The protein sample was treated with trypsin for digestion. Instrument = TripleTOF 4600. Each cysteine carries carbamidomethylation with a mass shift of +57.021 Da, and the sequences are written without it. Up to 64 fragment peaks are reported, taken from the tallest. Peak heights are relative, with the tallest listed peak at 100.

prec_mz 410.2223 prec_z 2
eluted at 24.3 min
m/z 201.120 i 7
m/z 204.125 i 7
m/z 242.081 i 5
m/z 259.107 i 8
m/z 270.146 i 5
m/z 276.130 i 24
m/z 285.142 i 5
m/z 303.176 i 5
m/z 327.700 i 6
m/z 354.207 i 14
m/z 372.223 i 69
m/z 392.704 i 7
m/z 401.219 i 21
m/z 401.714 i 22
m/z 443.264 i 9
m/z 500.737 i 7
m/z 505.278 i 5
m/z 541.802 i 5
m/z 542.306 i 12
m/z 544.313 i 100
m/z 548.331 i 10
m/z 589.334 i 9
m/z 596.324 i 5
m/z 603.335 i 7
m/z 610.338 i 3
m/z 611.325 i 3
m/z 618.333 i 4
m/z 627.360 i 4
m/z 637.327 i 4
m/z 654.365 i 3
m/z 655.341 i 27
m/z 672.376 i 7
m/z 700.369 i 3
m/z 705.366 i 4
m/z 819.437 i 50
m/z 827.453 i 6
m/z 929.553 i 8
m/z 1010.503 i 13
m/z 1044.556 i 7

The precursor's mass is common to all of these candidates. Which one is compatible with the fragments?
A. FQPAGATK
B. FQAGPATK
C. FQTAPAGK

Answer: C
Looking at matched b and y ions, we get 3 for A, 3 for B and 5 for C.

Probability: 99%
What each peak is: 372.223 y4 | 443.264 y5 | 544.313 y6 | 672.376 y7 | 276.130 b2 | 654.365 y7-H2O | 655.341 y7-NH3 | 259.107 b2-NH3 | 401.219 p-H2O++ | 401.714 p-NH3++ | 819.437 p | 270.146 internal TAP